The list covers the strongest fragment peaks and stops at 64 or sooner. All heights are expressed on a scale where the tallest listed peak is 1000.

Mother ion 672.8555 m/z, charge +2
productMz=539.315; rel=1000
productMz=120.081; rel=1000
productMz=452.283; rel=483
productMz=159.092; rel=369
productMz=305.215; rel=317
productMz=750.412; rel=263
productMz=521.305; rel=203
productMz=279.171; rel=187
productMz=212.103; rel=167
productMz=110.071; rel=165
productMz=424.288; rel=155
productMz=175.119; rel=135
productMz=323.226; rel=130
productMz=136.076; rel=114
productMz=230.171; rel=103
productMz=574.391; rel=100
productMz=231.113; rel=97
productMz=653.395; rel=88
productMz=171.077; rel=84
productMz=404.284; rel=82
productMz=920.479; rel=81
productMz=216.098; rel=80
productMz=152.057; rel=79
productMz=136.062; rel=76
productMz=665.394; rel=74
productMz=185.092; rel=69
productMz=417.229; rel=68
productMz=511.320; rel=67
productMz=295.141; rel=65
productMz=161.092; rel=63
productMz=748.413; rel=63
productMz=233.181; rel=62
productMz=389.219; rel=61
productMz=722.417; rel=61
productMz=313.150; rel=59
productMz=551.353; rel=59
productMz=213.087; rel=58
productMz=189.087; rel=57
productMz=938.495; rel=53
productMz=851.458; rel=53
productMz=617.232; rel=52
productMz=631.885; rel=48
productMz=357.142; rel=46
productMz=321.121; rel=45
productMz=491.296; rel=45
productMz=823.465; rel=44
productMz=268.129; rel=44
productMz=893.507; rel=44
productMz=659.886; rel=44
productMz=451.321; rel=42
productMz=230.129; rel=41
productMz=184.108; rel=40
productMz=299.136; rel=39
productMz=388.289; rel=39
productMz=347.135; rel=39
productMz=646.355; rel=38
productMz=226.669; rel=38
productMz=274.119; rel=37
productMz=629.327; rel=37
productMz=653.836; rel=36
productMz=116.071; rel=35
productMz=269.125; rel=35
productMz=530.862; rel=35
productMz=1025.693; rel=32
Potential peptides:
- (+304.21)-FSPNTSQFL [0.99]
Modified residues: a TMTpro tag on the N-terminus
Calculated mass: 1343.7046 Da
Error: -6.1 ppm
Intensity explained: 63%
Backbone bonds with an ion: 6 of 8
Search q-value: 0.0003
Species: Homo sapiens
Measured neutral mass: 1343.696 Da
Order taken from the database: P3-N4, F8-L9
Annotated peaks: {"279.171": "y2", "452.283": "b1", "539.315": "b2", "750.412": "b4", "851.458": "b5", "938.495": "b6", "389.219": "y3-H2O", "521.305": "b2-H2O", "920.479": "b6-H2O", "424.288": "a1", "511.320": "a2", "722.417": "a4", "823.465": "a5", "161.092": "internal-TS-CO", "171.077": "internal-TS-H2O", "184.108": "internal-PN-CO", "185.092": "internal-SP", "189.087": "internal-TS", "212.103": "internal-PN", "216.098": "internal-NT", "295.141": "internal-PNT-H2O", "299.136": "internal-SPN", "313.150": "internal-PNT", "120.081": "imm F", "305.215": "cleaved tag"}

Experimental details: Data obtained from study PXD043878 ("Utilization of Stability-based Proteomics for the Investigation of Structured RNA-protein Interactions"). The sample comes from Homo sapiens. Experimental condition: strain: LNCaP; material: nuclear lysate. Digest: trypsin. Spectra from Orbitrap Exploris 480, fragmentation method HCD.